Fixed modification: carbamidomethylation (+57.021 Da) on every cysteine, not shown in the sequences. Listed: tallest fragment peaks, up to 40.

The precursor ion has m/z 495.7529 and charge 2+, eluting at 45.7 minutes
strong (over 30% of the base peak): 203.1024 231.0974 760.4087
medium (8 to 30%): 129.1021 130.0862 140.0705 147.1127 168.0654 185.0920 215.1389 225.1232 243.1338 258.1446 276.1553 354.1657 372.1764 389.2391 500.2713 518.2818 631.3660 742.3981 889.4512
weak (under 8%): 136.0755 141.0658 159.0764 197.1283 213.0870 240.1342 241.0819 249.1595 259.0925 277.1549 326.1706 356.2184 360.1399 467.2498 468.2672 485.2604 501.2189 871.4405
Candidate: TEELELEK (toss-up, 50%) / TEELEIEK (toss-up, 50%)
The sequence fits with Ile and with Leu.
Observed mass: 989.491 Da
Annotation under the best match:
a2: 203.10
y6: 760.41
b2: 231.10
internal EL: 243.13
y3: 389.24
internal EEL: 372.18
y5: 631.37
y1: 147.11
y4: 518.28
y2: 276.16
y7: 889.45
y2-H2O: 258.14
y1-H2O: 129.10
y6-H2O: 742.40
internal EEL-H2O: 354.17
internal EL-CO: 215.14
internal EL-H2O: 225.12
y1-NH3: 130.09
y4-H2O: 500.27
b2-H2O: 213.09
b3: 360.14
internal ELEL: 485.26
y7-H2O: 871.44
internal EELE: 501.22
internal EE: 259.09
internal LEL: 356.22
internal EE-H2O: 241.08

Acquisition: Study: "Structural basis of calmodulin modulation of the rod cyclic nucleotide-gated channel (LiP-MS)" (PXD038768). The biological material was derived from Bos taurus. Recorded for this sample: material: rod outer segment membranes. The digestion used trypsin. Tandem mass spectra were obtained on Orbitrap Exploris 480 by means of HCD fragmentation.